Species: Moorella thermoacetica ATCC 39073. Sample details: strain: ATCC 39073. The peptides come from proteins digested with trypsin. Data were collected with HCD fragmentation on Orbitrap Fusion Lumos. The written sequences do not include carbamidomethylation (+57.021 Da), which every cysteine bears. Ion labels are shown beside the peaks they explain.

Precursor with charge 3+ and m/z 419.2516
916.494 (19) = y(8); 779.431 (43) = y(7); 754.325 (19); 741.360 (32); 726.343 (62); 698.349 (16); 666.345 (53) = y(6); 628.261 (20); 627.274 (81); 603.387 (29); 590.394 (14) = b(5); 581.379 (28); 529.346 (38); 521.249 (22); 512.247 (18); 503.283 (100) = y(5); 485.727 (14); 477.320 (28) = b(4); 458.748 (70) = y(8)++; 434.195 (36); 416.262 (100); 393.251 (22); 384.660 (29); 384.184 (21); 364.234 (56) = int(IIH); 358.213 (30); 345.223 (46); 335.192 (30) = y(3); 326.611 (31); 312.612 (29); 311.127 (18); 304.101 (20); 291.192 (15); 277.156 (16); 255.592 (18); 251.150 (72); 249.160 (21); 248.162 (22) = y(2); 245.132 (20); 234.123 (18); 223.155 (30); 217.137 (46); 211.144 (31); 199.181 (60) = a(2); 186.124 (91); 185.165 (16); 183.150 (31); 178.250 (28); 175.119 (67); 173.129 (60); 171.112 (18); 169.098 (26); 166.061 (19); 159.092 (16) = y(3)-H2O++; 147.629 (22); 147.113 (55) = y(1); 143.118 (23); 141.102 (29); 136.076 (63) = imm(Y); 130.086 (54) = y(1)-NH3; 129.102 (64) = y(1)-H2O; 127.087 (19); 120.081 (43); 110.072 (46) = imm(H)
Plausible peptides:
1. IIIHLYPASTK (prob. 0.99)
Formula: C60H98N14O15 | Precursor mass error: -0.5 ppm | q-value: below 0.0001 | From protein: Dihydrodipicolinate synthetase (Moth_0631, Q2RKS9) | Position in protein: 139-149 | Species: Moorella thermoacetica | Neutral mass: 1254.733 Da | Residues the ladder does not order: P7-A8